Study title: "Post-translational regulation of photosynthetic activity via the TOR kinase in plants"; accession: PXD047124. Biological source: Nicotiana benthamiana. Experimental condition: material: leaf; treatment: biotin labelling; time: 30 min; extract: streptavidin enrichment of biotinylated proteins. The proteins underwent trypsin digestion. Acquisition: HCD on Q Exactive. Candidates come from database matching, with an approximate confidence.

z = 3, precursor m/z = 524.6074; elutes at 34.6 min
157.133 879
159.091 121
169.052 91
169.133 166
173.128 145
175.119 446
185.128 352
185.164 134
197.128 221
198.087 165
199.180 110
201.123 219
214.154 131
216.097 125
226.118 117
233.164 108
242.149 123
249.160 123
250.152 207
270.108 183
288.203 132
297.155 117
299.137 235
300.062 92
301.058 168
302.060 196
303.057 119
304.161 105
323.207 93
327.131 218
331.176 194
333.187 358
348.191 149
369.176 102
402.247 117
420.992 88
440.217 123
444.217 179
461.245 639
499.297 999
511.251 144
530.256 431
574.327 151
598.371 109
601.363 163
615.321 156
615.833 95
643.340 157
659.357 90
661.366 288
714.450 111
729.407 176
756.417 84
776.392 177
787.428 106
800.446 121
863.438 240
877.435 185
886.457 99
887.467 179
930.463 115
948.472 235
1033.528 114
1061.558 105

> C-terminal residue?
Arginine (R)

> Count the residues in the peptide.
The peptide has 14 residues.

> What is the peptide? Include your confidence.
1) AIYYLATDSLQSAR - confident, 99%

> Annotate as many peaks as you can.
157.133 (a2); 175.119 (y1); 185.128 (b2); 333.187 (y3); 348.191 (b3); 440.217 (internal-IYY); 444.217 (y4-17); 461.245 (y4); 511.251 (b4); 574.327 (y5); 661.366 (y6); 776.392 (y7); 877.435 (y8); 930.463 (y9-18); 948.472 (y9); 1061.558 (y10)

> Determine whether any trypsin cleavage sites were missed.
Count: 0.

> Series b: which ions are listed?
b2, b3 and b4.